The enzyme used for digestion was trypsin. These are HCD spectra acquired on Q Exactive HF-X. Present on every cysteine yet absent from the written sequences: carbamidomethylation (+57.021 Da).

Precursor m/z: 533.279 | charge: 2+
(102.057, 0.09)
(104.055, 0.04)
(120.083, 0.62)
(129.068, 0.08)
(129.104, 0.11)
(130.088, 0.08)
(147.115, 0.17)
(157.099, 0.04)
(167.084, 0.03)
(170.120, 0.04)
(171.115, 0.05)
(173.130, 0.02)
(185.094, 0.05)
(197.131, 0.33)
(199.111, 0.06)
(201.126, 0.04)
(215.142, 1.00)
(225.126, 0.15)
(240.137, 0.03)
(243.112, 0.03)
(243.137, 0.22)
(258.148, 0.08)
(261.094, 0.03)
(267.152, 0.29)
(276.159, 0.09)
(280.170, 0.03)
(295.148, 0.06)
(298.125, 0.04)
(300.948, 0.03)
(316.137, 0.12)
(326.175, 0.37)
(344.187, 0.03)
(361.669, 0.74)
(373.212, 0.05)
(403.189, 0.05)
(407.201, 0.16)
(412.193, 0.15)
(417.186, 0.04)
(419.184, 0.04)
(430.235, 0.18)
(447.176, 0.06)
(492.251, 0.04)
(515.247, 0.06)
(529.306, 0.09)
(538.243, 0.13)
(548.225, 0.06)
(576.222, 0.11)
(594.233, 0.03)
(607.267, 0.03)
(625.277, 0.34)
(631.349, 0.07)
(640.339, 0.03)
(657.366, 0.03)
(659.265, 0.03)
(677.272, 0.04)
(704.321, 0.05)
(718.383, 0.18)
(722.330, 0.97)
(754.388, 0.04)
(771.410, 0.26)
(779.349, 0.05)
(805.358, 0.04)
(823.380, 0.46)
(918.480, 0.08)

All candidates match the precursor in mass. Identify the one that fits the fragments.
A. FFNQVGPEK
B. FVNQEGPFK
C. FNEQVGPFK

Choice A (FFNQVGPEK).

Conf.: 0.99
Fragment matches: Imm-E = 102.057; Imm-F = 120.083; y1-18 = 129.104; y1-17 = 130.088; y1 = 147.115; y2-18 = 258.148; a2 = 267.152; y2 = 276.159; b2 = 295.148; y3 = 373.212; y4 = 430.235; y5 = 529.306; y6-17 = 640.339; y6 = 657.366; y7-17 = 754.388; y7 = 771.410; y8 = 918.480
Likely interfering peptide: EITPSMMEK, 2+, precursor 533.26. Ions: b2 = 243.137; b3 = 344.187; y3 = 407.201; y4 = 538.243; y5 = 625.277; y6 = 722.330; y7 = 823.380